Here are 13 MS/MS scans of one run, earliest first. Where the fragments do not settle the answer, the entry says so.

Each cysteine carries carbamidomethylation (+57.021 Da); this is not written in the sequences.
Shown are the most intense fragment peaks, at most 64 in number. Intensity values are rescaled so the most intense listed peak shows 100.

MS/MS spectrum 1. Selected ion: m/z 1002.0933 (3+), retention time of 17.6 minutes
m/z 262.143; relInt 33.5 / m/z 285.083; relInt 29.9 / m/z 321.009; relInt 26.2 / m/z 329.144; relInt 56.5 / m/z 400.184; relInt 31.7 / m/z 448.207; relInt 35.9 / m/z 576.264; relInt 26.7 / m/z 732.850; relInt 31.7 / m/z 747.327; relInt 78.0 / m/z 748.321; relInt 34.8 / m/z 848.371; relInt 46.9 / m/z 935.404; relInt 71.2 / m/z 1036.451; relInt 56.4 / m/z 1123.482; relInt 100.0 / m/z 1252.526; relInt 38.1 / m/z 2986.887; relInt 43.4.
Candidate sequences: {"STSAASTSDELSGSEGPSTESTSTGNQGEDK": "45%", "STSAASTSDEISGSEGPSTESTSTGNQGEDK": "45%"}
The sequence fits with Ile and with Leu.
Ion assignments, assuming the first: [(262.143, "y2"), (448.207, "y4"), (576.264, "y5"), (747.327, "y7"), (848.371, "y8"), (935.404, "y9"), (1036.451, "y10"), (1123.482, "y11"), (1252.526, "y12"), (329.144, "b4-H2O"), (400.184, "b5-H2O")]

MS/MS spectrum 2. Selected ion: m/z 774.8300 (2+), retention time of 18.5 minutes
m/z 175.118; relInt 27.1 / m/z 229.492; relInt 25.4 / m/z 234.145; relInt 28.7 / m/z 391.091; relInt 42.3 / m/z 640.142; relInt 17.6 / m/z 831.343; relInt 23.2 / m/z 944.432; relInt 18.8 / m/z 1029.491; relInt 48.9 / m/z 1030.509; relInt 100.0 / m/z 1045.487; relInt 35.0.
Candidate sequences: {"DCDITLHDTEDSK": "90%"}
Calculated monoisotopic mass: 1547.6410 Da
Ion assignments: [(234.145, "y2"), (831.343, "y7"), (944.432, "y8"), (1045.487, "y9"), (391.091, "b3")]

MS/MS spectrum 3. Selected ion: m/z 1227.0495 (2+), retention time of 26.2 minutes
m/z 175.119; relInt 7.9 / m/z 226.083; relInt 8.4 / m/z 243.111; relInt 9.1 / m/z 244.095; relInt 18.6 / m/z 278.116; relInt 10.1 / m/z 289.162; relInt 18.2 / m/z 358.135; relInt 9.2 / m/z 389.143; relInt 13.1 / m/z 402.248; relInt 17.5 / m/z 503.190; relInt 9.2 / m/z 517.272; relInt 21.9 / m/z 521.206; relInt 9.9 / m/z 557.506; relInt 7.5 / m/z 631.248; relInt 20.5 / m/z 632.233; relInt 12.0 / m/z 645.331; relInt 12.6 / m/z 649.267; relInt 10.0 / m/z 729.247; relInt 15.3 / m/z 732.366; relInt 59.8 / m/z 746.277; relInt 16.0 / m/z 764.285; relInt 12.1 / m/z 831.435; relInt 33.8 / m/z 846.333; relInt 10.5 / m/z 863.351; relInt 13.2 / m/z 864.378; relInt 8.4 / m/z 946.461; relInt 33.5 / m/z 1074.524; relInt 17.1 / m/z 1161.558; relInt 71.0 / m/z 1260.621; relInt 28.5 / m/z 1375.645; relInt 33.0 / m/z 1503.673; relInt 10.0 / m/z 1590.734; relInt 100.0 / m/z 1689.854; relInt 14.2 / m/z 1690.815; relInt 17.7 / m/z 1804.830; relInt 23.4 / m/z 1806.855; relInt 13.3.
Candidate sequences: {"ENYNQDVSQDVSQDVSQDINR": "99%"}
Calculated monoisotopic mass: 2452.0739 Da
Ion assignments: [(175.119, "y1"), (289.162, "y2"), (402.248, "y3"), (517.272, "y4"), (645.331, "y5"), (732.366, "y6"), (831.435, "y7"), (946.461, "y8"), (1074.524, "y9"), (1161.558, "y10"), (1260.621, "y11"), (1375.645, "y12"), (1590.734, "y14"), (1804.830, "y16"), (244.095, "b2"), (521.206, "b4"), (649.267, "b5"), (764.285, "b6"), (863.351, "b7"), (226.083, "b2-H2O"), (389.143, "b3-H2O"), (503.190, "b4-H2O"), (631.248, "b5-H2O"), (632.233, "b5-NH3"), (746.277, "b6-H2O"), (846.333, "b7-NH3"), (243.111, "int NQ"), (278.116, "int NY"), (358.135, "int NQD")]

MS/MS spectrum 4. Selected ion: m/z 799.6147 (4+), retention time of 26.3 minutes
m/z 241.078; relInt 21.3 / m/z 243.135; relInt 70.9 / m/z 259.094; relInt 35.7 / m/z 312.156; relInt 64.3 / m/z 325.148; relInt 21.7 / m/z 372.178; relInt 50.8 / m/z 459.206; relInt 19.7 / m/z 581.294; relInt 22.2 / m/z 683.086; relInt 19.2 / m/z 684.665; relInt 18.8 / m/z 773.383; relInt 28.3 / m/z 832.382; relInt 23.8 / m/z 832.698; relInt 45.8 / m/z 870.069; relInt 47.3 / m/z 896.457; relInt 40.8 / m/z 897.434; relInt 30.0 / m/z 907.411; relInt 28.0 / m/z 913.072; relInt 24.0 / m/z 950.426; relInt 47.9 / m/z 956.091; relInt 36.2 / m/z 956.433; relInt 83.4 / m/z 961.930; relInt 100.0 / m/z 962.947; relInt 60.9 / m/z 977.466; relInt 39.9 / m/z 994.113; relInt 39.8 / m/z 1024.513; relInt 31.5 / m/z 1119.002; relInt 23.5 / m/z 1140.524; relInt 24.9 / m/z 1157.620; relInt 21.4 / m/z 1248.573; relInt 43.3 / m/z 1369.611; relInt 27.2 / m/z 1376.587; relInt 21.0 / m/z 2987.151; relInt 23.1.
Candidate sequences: {"DTLEEIEEGEKPTESMESHQYQTEVTR": "90%"}
Calculated monoisotopic mass: 3194.4197 Da
Ion assignments: [(896.457, "y7"), (1024.513, "y8"), (581.294, "y9^2"), (1248.573, "y10"), (961.930, "y16^2"), (1119.002, "y19^2"), (832.382, "y21^3"), (870.069, "y22^3"), (913.072, "y23^3"), (956.091, "y24^3"), (459.206, "b4"), (312.156, "b3-H2O"), (372.178, "int LEE"), (956.433, "y24^3+i")]

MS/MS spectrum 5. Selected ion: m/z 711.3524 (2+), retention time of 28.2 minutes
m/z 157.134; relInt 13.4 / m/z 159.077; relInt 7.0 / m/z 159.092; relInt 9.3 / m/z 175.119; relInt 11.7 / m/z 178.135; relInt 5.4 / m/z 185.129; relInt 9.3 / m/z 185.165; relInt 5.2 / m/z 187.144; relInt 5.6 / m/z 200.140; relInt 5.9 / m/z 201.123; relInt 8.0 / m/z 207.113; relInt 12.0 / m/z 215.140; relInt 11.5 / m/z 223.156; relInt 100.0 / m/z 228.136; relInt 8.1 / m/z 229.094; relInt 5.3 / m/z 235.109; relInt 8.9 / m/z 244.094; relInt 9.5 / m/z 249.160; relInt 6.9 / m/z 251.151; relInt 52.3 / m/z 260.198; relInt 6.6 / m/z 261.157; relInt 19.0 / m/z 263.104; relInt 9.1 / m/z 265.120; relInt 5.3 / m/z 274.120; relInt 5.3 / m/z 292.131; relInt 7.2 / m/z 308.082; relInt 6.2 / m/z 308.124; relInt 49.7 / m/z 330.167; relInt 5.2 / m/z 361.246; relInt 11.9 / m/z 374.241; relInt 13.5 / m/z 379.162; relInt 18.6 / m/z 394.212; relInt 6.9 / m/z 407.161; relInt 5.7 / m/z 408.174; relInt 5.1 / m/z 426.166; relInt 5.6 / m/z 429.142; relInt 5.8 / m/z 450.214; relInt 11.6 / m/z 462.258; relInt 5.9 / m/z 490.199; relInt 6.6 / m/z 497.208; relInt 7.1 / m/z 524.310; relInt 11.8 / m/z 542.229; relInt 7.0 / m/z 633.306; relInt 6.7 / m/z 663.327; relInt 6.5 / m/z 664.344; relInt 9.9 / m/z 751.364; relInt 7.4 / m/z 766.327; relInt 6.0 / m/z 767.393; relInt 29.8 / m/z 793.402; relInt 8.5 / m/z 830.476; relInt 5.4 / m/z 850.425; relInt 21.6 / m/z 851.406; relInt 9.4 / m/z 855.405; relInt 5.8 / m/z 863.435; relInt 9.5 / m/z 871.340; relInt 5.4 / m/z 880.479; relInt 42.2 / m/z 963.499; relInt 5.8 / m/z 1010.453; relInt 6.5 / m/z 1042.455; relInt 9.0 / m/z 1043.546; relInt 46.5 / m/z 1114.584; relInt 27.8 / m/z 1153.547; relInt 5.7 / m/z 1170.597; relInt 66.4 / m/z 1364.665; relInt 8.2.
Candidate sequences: {"SGYAYINEYTIK": "99%"}
Calculated monoisotopic mass: 1420.6874 Da
Ion assignments: [(260.198, "y2"), (361.246, "y3"), (524.310, "y4"), (767.393, "y6"), (880.479, "y7"), (1043.546, "y8"), (1114.584, "y9"), (308.124, "b3"), (379.162, "b4"), (542.229, "b5"), (292.131, "int GYA")]

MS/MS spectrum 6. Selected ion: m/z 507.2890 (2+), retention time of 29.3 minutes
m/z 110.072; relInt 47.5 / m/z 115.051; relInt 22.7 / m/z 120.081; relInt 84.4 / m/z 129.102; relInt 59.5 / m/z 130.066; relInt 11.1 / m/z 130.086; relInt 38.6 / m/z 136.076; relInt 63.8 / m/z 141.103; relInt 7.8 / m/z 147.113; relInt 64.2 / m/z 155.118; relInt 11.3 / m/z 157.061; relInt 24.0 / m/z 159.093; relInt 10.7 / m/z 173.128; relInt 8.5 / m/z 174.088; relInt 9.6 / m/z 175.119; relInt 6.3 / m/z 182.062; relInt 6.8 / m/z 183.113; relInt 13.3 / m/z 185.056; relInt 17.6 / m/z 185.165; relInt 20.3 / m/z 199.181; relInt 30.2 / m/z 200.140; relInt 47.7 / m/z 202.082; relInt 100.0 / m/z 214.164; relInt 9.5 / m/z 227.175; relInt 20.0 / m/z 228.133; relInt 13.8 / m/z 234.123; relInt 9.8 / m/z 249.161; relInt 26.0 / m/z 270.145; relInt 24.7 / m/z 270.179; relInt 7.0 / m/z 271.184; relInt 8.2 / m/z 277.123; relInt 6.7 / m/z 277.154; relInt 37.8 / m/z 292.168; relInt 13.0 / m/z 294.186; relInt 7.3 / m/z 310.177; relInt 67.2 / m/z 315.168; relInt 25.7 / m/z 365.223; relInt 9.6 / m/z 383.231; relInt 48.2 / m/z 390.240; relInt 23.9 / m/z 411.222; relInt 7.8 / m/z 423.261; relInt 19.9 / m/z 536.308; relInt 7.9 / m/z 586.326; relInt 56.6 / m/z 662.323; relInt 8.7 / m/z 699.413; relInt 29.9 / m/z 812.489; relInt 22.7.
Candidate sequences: {"SNLIYLYK": "70%", "SNIIYIYK": "30%"}
The sequence fits with Ile and with Leu.
Ion assignments, assuming the first: [(147.113, "y1"), (310.177, "y2"), (423.261, "y3"), (586.326, "y4"), (699.413, "y5"), (812.489, "y6"), (202.082, "b2"), (315.168, "b3"), (129.102, "y1-H2O"), (130.086, "y1-NH3"), (292.168, "y2-H2O"), (185.056, "b2-NH3"), (411.222, "b4-NH3"), (174.088, "a2"), (199.181, "int LI-CO"), (200.140, "int NL-CO"), (227.175, "int LI"), (228.133, "int NL"), (249.161, "int IY-CO"), (277.154, "int IY"), (390.240, "int LIY"), (136.076, "immonium Y")]

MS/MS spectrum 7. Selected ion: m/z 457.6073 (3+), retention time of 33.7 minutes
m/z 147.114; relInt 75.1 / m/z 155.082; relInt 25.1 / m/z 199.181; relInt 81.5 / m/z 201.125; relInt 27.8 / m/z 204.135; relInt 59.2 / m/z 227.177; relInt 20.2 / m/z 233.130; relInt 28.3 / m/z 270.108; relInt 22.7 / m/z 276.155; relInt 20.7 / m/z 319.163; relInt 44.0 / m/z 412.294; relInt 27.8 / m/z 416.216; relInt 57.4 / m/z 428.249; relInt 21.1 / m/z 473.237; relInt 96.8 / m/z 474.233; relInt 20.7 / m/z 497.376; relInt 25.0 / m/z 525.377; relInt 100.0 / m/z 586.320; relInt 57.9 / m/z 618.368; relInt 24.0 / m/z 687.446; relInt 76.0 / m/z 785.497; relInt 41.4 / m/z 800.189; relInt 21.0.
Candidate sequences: {"KLGILPYLGPDGK": "99%"}
Calculated monoisotopic mass: 1369.7969 Da
Ion assignments: [(147.114, "y1"), (204.135, "y2"), (319.163, "y3"), (416.216, "y4"), (473.237, "y5"), (586.320, "y6"), (412.294, "b4"), (525.377, "b5"), (785.497, "b7"), (155.082, "int GP"), (199.181, "int IL-CO"), (227.177, "int IL"), (270.108, "int GPD")]

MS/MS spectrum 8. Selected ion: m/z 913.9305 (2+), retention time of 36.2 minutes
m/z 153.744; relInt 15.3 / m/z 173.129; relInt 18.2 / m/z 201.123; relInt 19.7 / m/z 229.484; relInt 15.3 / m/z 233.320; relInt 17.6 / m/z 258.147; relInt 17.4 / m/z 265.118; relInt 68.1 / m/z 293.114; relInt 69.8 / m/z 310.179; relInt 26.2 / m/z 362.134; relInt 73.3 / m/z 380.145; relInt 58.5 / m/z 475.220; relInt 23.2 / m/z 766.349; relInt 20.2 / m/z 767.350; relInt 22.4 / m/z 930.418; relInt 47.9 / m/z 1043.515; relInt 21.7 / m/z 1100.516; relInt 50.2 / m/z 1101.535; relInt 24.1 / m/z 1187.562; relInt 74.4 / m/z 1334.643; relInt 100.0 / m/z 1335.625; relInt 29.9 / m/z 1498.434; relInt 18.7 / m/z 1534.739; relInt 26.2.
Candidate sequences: {"YESIFSGLYNDEVYK": "99%"}
Calculated monoisotopic mass: 1825.8410 Da
Ion assignments: [(310.179, "y2"), (767.350, "y6"), (930.418, "y7"), (1043.515, "y8"), (1100.516, "y9"), (1187.562, "y10"), (1334.643, "y11"), (1534.739, "y13"), (293.114, "b2"), (380.145, "b3"), (362.134, "b3-H2O"), (475.220, "b4-H2O"), (766.349, "b7-H2O"), (265.118, "a2"), (173.129, "int SI-CO"), (201.123, "int SI"), (258.147, "int SGL")]

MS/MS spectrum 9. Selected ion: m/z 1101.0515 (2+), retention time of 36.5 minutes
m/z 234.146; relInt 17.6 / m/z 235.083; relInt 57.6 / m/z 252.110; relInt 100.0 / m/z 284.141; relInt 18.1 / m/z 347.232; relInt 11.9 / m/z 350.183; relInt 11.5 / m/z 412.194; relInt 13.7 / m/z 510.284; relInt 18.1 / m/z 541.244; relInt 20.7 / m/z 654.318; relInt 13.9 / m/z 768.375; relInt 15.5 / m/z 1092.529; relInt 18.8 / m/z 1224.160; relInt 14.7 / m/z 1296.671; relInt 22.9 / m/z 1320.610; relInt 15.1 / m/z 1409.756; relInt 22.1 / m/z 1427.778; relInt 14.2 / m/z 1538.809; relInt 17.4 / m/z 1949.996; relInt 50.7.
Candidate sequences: {"NHPWQEISSLQLEEYLSK": "99%"}
Calculated monoisotopic mass: 2200.0800 Da
Ion assignments: [(234.146, "y2"), (347.232, "y3"), (510.284, "y4"), (768.375, "y6"), (1296.671, "y11"), (1409.756, "y12"), (1538.809, "y13"), (1949.996, "y16"), (252.110, "b2"), (1320.610, "b11"), (235.083, "b2-NH3"), (1092.529, "precursor-NH3^2"), (284.141, "int PW"), (541.244, "int PWQE")]

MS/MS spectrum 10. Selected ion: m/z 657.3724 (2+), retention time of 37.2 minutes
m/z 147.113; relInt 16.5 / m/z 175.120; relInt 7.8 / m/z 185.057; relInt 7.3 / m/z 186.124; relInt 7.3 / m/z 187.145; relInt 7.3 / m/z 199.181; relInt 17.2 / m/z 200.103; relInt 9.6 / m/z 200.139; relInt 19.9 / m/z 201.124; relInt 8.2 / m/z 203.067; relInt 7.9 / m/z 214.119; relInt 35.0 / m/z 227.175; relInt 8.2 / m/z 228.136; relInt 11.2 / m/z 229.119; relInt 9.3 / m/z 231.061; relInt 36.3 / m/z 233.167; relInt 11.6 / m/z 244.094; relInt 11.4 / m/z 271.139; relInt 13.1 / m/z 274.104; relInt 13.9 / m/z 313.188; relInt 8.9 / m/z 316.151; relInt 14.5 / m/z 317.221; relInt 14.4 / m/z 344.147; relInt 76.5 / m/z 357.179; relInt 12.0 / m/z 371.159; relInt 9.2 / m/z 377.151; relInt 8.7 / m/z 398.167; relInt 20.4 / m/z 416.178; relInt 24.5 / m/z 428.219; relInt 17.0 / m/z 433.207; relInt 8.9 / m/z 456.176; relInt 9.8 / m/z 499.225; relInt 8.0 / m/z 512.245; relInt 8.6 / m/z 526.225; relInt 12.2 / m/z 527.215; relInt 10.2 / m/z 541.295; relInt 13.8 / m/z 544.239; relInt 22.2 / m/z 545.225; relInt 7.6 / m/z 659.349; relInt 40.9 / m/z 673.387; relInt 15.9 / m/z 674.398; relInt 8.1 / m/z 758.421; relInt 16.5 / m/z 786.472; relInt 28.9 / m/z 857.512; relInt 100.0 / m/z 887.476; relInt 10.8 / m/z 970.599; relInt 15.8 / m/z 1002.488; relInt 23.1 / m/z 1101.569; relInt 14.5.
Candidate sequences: {"DDLIAIENIVAK": "99%"}
Calculated monoisotopic mass: 1312.7238 Da
Ion assignments: [(147.113, "y1"), (317.221, "y3"), (673.387, "y6"), (786.472, "y7"), (857.512, "y8"), (970.599, "y9"), (231.061, "b2"), (344.147, "b3"), (200.139, "y2-H2O"), (201.124, "y2-NH3"), (203.067, "a2"), (316.151, "a3"), (357.179, "int IEN")]

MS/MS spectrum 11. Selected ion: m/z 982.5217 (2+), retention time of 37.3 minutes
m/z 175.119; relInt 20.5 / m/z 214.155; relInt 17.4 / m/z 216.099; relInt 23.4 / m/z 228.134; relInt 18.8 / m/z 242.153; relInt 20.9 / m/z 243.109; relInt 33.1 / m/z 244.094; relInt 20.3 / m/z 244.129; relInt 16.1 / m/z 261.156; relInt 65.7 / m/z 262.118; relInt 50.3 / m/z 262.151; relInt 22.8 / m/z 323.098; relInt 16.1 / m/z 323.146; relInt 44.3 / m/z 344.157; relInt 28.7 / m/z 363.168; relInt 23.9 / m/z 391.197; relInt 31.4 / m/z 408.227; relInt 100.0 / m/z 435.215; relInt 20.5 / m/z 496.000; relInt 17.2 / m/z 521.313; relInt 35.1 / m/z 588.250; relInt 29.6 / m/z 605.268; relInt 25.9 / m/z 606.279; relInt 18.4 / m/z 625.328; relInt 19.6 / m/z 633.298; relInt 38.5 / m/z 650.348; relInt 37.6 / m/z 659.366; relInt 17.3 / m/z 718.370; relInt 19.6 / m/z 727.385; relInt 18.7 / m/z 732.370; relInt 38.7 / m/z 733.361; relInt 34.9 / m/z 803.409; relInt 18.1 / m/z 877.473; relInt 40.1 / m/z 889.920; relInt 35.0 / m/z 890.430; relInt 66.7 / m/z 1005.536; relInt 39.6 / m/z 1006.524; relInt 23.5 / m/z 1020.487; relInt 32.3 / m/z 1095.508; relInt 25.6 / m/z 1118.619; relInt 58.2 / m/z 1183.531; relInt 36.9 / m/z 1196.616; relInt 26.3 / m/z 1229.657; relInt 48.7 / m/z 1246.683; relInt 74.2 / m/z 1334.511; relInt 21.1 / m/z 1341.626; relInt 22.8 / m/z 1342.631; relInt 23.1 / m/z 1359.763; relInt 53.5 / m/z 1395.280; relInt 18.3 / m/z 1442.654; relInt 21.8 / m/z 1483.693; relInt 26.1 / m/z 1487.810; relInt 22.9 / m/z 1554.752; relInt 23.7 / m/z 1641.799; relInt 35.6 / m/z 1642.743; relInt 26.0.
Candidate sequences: {"FNTNQIQLQNLEIFNK": "99%"}
Calculated monoisotopic mass: 1963.0163 Da
Ion assignments: [(261.156, "y2"), (408.227, "y3"), (521.313, "y4"), (650.348, "y5"), (877.473, "y7"), (1005.536, "y8"), (1118.619, "y9"), (1246.683, "y10"), (1359.763, "y11"), (1487.810, "y12"), (262.118, "b2"), (363.168, "b3"), (605.268, "b5"), (244.129, "y2-NH3"), (391.197, "y3-NH3"), (1229.657, "y10-NH3"), (588.250, "b5-NH3"), (216.099, "int NT"), (228.134, "int NL"), (243.109, "int NQ"), (344.157, "int TNQ")]

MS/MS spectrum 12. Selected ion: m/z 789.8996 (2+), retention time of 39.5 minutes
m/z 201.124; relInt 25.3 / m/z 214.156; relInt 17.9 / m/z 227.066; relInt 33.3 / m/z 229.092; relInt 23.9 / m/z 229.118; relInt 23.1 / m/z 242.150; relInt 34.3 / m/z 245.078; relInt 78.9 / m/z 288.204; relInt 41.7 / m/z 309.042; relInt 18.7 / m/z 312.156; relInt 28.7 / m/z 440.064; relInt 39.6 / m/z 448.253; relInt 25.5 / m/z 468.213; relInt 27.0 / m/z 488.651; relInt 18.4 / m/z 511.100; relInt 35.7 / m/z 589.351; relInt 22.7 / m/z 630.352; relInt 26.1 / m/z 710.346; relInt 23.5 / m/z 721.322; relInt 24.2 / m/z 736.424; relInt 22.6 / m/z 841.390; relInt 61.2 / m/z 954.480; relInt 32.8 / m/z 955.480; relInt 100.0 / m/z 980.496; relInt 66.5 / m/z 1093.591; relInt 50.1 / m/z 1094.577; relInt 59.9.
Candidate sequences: {"EDIQIDEFTDLIK": "90%"}
Calculated monoisotopic mass: 1577.7825 Da
Ion assignments: [(589.351, "y5"), (736.424, "y6"), (980.496, "y8"), (1093.591, "y9"), (245.078, "b2"), (227.066, "b2-H2O"), (468.213, "b4-H2O")]

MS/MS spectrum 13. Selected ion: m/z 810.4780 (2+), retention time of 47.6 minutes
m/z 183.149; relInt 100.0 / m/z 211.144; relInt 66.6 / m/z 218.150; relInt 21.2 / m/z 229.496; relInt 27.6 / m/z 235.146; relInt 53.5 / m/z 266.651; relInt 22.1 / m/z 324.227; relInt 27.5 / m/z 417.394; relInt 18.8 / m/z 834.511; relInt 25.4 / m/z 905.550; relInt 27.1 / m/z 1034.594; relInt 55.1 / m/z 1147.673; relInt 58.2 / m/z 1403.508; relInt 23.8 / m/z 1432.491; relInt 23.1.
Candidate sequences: {"YVPLLEAVGLTFVAK": "90%"}
Calculated monoisotopic mass: 1618.9334 Da
Ion assignments: [(218.150, "y2"), (834.511, "y8"), (905.550, "y9"), (1034.594, "y10"), (1147.673, "y11"), (235.146, "a2"), (183.149, "int PL-CO"), (211.144, "int PL"), (324.227, "int PLL")]

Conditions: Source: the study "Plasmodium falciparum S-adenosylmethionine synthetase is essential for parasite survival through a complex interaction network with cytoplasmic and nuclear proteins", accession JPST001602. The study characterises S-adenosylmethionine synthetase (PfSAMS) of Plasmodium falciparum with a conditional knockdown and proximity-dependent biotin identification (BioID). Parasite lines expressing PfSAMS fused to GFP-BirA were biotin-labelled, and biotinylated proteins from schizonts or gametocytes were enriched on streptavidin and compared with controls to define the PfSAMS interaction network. Conditions of this sample: organism: Plasmodium falciparum; strain: NF54; extract: streptavidin pull-down of biotinylated proteins; method: nanoLC-MS/MS Orbitrap Exploris 480 DDA positive mode. Digest: trypsin. The data were collected using HCD fragmentation.